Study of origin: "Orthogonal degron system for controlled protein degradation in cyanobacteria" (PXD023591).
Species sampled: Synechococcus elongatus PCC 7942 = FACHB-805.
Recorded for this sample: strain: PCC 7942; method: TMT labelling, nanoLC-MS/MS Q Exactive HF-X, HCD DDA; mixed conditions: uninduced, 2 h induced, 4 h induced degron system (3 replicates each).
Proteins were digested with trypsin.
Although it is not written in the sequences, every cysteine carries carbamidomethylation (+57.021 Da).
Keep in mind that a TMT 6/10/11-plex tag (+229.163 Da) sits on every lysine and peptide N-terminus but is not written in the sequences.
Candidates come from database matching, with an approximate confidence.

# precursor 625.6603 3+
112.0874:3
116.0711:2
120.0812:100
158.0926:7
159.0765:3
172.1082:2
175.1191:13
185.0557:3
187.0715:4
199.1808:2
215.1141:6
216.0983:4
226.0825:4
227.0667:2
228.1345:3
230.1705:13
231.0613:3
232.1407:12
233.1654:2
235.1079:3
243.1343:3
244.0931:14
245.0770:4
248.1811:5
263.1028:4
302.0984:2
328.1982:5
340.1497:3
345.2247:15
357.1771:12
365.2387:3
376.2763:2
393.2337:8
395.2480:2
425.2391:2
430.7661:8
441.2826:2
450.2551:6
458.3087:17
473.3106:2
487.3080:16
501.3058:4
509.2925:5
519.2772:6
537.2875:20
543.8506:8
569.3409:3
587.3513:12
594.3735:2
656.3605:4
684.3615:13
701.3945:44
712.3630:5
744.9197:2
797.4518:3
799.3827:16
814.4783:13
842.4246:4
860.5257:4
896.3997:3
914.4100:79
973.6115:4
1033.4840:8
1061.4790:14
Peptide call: YGSFDDFINELLGR
Match confidence: probable, 90%
Modified residues: only the fixed ones
Theoretical neutral mass: 1873.9413 Da
Explained intensity: 83%
Measured neutral mass: 1873.959 Da
Order not fixed by the main ion series: none
Marked peaks: 120.0812 F immonium | 914.4100 b6 | 701.3945 y6 | 537.2875 b3 | 458.3087 y4 | 799.3827 b5 | 345.2247 y3 | 244.0931 NE internal | 1061.4790 b7 | 814.4783 y7 | 175.1191 y1 | 230.1705 whole tag | 684.3615 b4 | 357.1771 INE internal | 587.3513 y5 | 232.1407 y2 | 1033.4840 a7 | 393.2337 b1 | 158.0926 y1-NH3 | 215.1141 y2-NH3 | 450.2551 b2 | 519.2772 b3-H2O | 509.2925 a3 | 328.1982 y3-NH3 | 656.3605 a4 | 263.1028 FD internal | 216.0983 NE-CO internal | 226.0825 NE-H2O internal | 365.2387 a1 | 797.4518 y7-NH3 | 235.1079 SF internal | 228.1345 IN internal | 569.3409 y5-H2O | 896.3997 b6-H2O | 231.0613 DD internal | 243.1343 EL internal | 112.0874 R-NH3 immonium | 441.2826 y4-NH3